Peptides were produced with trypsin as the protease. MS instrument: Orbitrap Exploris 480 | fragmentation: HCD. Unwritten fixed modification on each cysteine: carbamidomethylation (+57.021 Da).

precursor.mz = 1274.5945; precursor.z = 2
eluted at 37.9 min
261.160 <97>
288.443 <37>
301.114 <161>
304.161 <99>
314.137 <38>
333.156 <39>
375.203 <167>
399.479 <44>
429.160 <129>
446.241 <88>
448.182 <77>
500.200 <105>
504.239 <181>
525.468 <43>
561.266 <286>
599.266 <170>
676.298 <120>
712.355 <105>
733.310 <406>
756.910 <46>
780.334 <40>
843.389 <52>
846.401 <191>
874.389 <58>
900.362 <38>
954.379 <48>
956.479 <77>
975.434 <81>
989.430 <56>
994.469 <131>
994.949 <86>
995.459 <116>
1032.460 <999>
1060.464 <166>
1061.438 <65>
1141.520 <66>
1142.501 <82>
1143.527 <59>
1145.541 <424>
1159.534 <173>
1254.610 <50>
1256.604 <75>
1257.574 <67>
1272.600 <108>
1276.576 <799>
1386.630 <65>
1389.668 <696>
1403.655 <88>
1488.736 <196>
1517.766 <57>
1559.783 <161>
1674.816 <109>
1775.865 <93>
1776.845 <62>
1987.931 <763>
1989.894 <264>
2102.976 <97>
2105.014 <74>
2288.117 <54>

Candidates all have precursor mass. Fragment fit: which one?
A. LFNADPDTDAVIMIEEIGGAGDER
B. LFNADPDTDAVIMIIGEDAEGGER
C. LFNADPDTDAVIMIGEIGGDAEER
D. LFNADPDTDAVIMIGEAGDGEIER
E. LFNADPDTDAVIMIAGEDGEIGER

C, sequence LFNADPDTDAVIMIGEIGGDAEER.

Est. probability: 0.99
Assignments:
- 261.16: b_2
- 301.11: internal NAD
- 304.16: y_2
- 314.14: internal PDT
- 333.16: internal FNA
- 375.20: b_3
- 429.16: internal DPDT
- 446.24: b_4
- 448.18: internal FNAD
- 500.20: internal PDTDA
- 504.24: y_4
- 561.27: b_5
- 599.27: internal PDTDAV
- 676.30: y_6
- 733.31: y_7
- 846.40: y_8
- 874.39: b_8
- 975.43: y_9
- 989.43: b_9
- 994.47: y_19²⁺
- 1032.46: y_10
- 1060.46: b_10
- 1141.52: b_11-H2O
- 1142.50: b_11-NH3
- 1145.54: y_11
- 1159.53: b_11
- 1254.61: b_12-H2O
- 1272.60: b_12
- 1276.58: y_12
- 1386.63: b_13-NH3
- 1389.67: y_13
- 1403.66: b_13
- 1488.74: y_14
- 1559.78: y_15
- 1674.82: y_16
- 1775.87: y_17
- 1987.93: y_19
- 2102.98: y_20